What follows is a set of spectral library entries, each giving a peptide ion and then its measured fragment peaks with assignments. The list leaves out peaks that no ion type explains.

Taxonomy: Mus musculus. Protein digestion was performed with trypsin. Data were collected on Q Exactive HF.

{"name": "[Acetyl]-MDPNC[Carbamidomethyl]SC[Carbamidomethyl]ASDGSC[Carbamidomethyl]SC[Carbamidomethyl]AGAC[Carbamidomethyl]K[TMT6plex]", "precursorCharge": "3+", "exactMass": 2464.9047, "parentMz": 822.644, "productMz": [133.043, 145.061, 146.064, 174.059, 184.109, 212.104, 220.075, 230.060, 230.171, 248.070, 260.144, 268.657, 275.081, 289.097, 327.131, 372.134, 376.276, 408.101, 459.166, 519.282, 536.308, 607.344, 619.198, 660.213, 664.367, 690.234, 735.404, 895.435, 982.468, 1286.553], "rel": [45, 4, 21, 23, 10, 42, 9, 4, 85, 21, 4, 5, 5, 10, 9, 21, 71, 10, 9, 4, 84, 30, 5, 4, 100, 4, 52, 13, 18, 3], "assignment": ["C(cam) immonium", "GS internal", "a1", "b1", "PN-CO internal", "PN internal", "C[Carbamidomethyl]S-CO internal", "C[Carbamidomethyl]S-H2O internal", "cleaved tag", "C[Carbamidomethyl]S internal", "y2-NH3 2+", "y2 2+", "NC[Carbamidomethyl] internal", "C[Carbamidomethyl]AG internal", "DPN internal", "PNC[Carbamidomethyl] internal", "y1", "C[Carbamidomethyl]SC[Carbamidomethyl] internal", "PNC[Carbamidomethyl]S internal", "y2-NH3", "y2", "y3", "PNC[Carbamidomethyl]SC[Carbamidomethyl] internal", "b5", "y4", "PNC[Carbamidomethyl]SC[Carbamidomethyl]A internal", "y5", "y6", "y7", "y10"]}
Certainty: confident

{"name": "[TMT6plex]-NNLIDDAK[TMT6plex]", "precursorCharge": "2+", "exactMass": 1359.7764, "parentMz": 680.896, "productMz": [200.140, 228.134, 230.170, 316.218, 344.213, 376.276, 430.261, 447.313, 458.256, 543.346, 544.329, 554.314, 562.340, 571.340, 656.431, 672.383, 677.367, 684.424, 782.425, 790.451, 799.451, 897.450, 903.533, 914.478, 985.516, 1000.552, 1017.580], "rel": [3, 3, 100, 11, 34, 25, 20, 80, 62, 30, 3, 4, 33, 42, 5, 9, 19, 16, 7, 13, 26, 6, 6, 29, 4, 2, 5], "assignment": ["NL-CO internal", "NL internal", "cleaved tag", "a1", "b1", "y1", "a2", "y2", "b2", "a3", "y3-H2O", "b3-NH3", "y3", "b3", "a4", "parent-NH3 2+", "y4", "b4", "b5-NH3", "y5", "b5", "b6-NH3", "y6", "b6", "b7", "y7-NH3", "y7"]}
Certainty: confident

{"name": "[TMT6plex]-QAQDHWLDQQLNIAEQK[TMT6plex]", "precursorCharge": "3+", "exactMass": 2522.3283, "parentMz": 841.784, "productMz": [159.092, 200.140, 228.134, 230.170, 244.093, 257.124, 272.176, 300.170, 324.145, 330.233, 358.229, 372.151, 376.276, 405.209, 429.266, 484.251, 486.324, 487.308, 489.244, 498.249, 504.335, 554.791, 557.325, 612.304, 615.367, 633.378, 672.352, 676.334, 704.414, 731.855, 740.363, 781.415, 809.410, 817.498, 931.541, 967.496, 995.490, 1044.626, 1223.603], "rel": [81, 7, 11, 98, 7, 5, 7, 5, 4, 5, 20, 4, 43, 62, 13, 19, 4, 10, 4, 35, 30, 15, 19, 33, 7, 23, 100, 13, 45, 5, 9, 16, 60, 11, 17, 7, 7, 6, 5], "assignment": ["W immonium", "LN-CO internal", "LN internal", "cleaved tag", "QD internal", "QQ internal", "WL-CO internal", "WL internal", "HW internal", "a1", "b1", "DQQ internal", "y1", "b5 2+", "b2", "QQLN internal", "y2-H2O", "y2-NH3", "b6-H2O 2+", "b6 2+", "y2", "b7 2+", "b3", "b8 2+", "y3-H2O", "y3", "b4", "b9 2+", "y4", "b10-NH3 2+", "b10 2+", "a5", "b5", "y5", "y6", "a6", "b6", "y7", "b8"]}
Certainty: confident

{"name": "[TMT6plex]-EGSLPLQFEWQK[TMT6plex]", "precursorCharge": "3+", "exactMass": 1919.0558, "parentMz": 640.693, "productMz": [120.081, 159.092, 183.149, 211.144, 230.170, 242.150, 249.124, 277.118, 331.218, 339.203, 359.213, 376.276, 416.234, 475.271, 485.256, 487.308, 503.266, 504.335, 588.356, 598.340, 616.351, 690.414, 713.403, 798.492, 819.456, 826.488, 954.545, 966.524], "rel": [42, 32, 14, 10, 65, 2, 4, 4, 2, 16, 7, 68, 7, 13, 9, 17, 61, 26, 31, 11, 100, 21, 9, 9, 5, 21, 8, 5], "assignment": ["F immonium", "W immonium", "LP-CO internal", "LP internal", "cleaved tag", "LQ internal", "FE-CO internal", "FE internal", "a1", "PLQ internal", "b1", "y1", "b2", "a3", "b3-H2O", "y2-NH3", "b3", "y2", "a4", "b4-H2O", "b4", "y3", "b5", "a6", "y4", "b6", "b7", "y5"]}
Certainty: confident